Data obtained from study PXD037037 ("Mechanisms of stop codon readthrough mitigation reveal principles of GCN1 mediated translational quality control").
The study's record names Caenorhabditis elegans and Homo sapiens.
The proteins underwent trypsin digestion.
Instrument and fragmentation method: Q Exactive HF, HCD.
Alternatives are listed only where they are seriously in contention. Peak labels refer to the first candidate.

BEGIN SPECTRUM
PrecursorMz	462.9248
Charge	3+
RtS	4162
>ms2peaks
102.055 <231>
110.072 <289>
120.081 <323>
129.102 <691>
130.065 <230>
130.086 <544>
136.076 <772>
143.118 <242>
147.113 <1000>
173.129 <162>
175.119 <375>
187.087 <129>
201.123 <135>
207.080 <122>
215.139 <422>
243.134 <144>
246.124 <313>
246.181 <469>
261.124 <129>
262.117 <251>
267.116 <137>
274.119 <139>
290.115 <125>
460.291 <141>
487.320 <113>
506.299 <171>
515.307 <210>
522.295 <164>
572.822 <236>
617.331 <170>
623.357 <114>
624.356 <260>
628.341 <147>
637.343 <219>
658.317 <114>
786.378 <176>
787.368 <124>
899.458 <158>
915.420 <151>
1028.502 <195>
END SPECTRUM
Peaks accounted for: 147.113: y1+ | 129.102: y1-H2O+ | 130.086: y1-NH3+ | 246.181: y2+ | 215.139: a2+ | 572.822: y11++ | 102.055: Imm-E | 637.343: y12++ | 515.307: y10++ | 1028.502: b10+ | 506.299: y10-H2O++ | 628.341: y12-H2O++ | 243.134: b2+ | 487.320: y5+
Peptide call: LEDGRTIDAGLVK
How sure: high, 99%
Modified residues: none | Precursor error: +0.8 ppm | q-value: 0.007 | Protein's organism: Caenorhabditis elegans | Neutral mass: 1385.753 Da | Order not shown by the fragments: G4-D8, A9-G10